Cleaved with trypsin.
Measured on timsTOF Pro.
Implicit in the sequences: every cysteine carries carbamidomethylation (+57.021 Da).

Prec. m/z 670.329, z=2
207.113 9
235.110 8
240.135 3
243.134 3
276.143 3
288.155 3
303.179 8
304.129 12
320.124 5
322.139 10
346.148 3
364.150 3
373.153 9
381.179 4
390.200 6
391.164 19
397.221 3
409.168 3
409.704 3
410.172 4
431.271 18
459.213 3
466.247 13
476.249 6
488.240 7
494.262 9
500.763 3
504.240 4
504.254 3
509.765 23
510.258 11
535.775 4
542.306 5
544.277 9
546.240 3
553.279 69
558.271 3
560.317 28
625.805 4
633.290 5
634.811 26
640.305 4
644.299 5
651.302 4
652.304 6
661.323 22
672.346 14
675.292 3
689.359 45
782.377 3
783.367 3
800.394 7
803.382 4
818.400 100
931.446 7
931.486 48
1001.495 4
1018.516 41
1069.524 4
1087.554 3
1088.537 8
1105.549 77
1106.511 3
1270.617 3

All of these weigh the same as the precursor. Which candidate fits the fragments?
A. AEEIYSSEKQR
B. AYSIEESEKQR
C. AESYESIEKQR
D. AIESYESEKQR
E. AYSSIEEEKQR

Answer: E

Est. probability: 99%
Fragment annotation: [(303.179, "y2"), (431.271, "y3"), (560.317, "y4"), (689.359, "y5"), (818.400, "y6"), (409.704, "y6++"), (931.486, "y7"), (466.247, "y7++"), (1018.516, "y8"), (509.765, "y8++"), (1105.549, "y9"), (553.279, "y9++"), (634.811, "y10++"), (235.110, "b2"), (322.139, "b3"), (409.168, "b4"), (651.302, "b6"), (542.306, "y4-H2O"), (800.394, "y6-H2O"), (1001.495, "y8-NH3"), (500.763, "y8-H2O++"), (1088.537, "y9-NH3"), (544.277, "y9-H2O++"), (625.805, "y10-H2O++"), (304.129, "b3-H2O"), (391.164, "b4-H2O"), (504.240, "b5-H2O"), (633.290, "b6-H2O"), (207.113, "a2"), (381.179, "a4"), (661.323, "precursor-H2O++"), (243.134, "int(IE)"), (288.155, "int(SSI)")]